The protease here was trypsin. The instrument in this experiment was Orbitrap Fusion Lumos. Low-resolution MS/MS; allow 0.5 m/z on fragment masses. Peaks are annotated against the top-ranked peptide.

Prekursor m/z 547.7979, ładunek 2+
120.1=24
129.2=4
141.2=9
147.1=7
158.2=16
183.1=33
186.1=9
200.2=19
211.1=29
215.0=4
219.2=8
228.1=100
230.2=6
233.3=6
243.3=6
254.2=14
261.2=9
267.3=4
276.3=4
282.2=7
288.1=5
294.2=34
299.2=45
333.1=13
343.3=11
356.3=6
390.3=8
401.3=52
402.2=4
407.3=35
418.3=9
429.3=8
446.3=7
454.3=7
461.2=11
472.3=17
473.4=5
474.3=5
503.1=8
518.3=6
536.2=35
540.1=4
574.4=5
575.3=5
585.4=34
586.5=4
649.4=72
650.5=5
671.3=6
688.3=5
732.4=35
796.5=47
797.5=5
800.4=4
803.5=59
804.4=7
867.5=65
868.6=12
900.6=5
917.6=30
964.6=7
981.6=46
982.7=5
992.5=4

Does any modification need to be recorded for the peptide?
Yes. On the peptide: oxidation on M8.

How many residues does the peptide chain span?
It has 9 residues.

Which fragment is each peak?
147.1 = y1 +K | 294.2 = y2 +M[Oxidation] | 407.3 = y3 +L | 536.2 = y4 +E | 649.4 = y5 +L | 796.5 = y6 +F | 867.5 = y7 +A | 981.6 = y8 +N | 228.1 = b2 +IN | 299.2 = b3 +A | 446.3 = b4 +F | 688.3 = b6 +LE | 129.2 = y1-H2O | 276.3 = y2-H2O | 518.3 = y4-H2O | 964.6 = y8-NH3 | 211.1 = b2-NH3 | 282.2 = b3-NH3 | 429.3 = b4-NH3 | 671.3 = b6-NH3 | 200.2 = a2 | 418.3 = a4 | 120.1 = F immonium | 650.5 = y5 13C | 797.5 = y6 13C | 868.6 = y7 13C | 982.7 = y8 13C

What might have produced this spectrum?
INAFLELM[Oxidation]K
How sure: firm, 99%

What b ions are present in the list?
b2, b3, b4 and b6.

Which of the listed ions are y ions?
y1, y2, y3, y4, y5, y6, y7 and y8.

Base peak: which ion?
The signal at m/z 228.1 corresponds to b2, namely the first 2 residues (IN), charge 1+.